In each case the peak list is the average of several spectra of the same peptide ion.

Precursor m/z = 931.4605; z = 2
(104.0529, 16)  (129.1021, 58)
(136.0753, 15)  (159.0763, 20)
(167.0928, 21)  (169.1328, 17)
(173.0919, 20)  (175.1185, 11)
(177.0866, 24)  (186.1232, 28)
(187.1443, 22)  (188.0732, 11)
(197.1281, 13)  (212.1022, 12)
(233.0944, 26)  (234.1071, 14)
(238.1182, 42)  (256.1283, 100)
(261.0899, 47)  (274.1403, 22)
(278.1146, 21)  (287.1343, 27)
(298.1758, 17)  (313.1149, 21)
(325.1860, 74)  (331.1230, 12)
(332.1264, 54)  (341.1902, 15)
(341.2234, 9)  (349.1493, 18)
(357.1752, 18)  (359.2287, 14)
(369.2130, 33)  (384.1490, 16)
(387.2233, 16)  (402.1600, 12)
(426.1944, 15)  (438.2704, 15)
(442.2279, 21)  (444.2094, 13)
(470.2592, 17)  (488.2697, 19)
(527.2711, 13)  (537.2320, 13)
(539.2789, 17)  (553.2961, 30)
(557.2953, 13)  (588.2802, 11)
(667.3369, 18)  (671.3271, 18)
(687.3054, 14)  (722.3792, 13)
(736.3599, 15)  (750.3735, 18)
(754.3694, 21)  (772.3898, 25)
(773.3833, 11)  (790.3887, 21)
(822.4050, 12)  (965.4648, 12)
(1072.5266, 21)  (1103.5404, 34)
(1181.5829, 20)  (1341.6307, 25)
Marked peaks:
177.0866 → y(2)
234.1071 → y(3)
1072.5266 → y(11)
173.0919 → b(2)
274.1403 → b(3)
387.2233 → b(4)
488.2697 → b(5)
790.3887 → b(9)
159.0763 → y(2)-18
287.1343 → y(4)-18
256.1283 → b(3)-18
369.2130 → b(4)-18
470.2592 → b(5)-18
557.2953 → b(6)-18
671.3271 → b(8)-18
772.3898 → b(9)-18
359.2287 → a(4)
298.1758 → internal TPV
313.1149 → internal DNT-18
325.1860 → internal PVQ
331.1230 → internal DNT
341.2234 → internal VQI
357.1752 → internal QID
402.1600 → internal DNTA
438.2704 → internal PVQI
444.2094 → internal IDNT
553.2961 → internal PVQID
667.3369 → internal PVQIDN
773.3833 → b(9)-18 M+1
ID: ATTITSGGTPVQIDNTAGSA [probable]
PTMs: none
Chemical formula: C76H128N22O32
Bonds covered: 7 of 19
Order not fixed by the main ion series: A1-T2, S6-T9, P10-A17, S19-A20

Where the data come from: The specimen is from Escherichia coli. Fragmentation: HCD.